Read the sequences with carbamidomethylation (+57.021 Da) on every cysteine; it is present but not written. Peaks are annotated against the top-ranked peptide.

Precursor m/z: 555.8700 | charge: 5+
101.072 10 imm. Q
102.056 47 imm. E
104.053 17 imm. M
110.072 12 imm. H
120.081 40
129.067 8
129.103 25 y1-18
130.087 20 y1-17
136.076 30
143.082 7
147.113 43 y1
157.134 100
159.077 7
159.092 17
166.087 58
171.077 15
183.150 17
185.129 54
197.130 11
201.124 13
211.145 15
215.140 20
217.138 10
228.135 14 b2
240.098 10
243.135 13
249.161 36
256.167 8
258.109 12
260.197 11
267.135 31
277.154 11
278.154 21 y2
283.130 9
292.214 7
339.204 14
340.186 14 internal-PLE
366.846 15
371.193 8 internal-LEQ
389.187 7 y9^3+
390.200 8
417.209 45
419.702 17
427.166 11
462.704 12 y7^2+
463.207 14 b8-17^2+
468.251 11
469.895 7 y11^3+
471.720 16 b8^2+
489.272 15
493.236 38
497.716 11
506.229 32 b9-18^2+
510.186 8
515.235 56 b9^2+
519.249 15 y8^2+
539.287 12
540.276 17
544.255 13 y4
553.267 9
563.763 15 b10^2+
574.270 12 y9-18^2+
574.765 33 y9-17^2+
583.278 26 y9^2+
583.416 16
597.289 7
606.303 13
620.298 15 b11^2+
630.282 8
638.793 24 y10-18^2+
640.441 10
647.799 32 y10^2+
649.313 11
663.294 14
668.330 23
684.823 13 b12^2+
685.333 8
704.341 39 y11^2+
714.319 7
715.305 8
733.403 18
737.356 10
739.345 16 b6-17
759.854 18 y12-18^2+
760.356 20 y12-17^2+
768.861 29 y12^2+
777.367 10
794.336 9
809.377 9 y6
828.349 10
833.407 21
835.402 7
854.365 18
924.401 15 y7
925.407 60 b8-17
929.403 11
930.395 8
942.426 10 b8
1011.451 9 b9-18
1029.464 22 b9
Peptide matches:
  VQERENGESPLELEQLDQHHEMK 0.99
Error: +7.4 ppm
Explained intensity: 44%
Bond coverage: 14 of 22
Source protein: FYVE, RhoGEF and PH domain-containing protein 4 (FGD4, Q96M96)
Species: Homo sapiens
Residues whose order the peaks leave open: V1-Q2, E3-E8, Q18-H19, H20-E21

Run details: The sample was prepared from Homo sapiens. The digest was prepared with trypsin. Precursor fragmentation: HCD.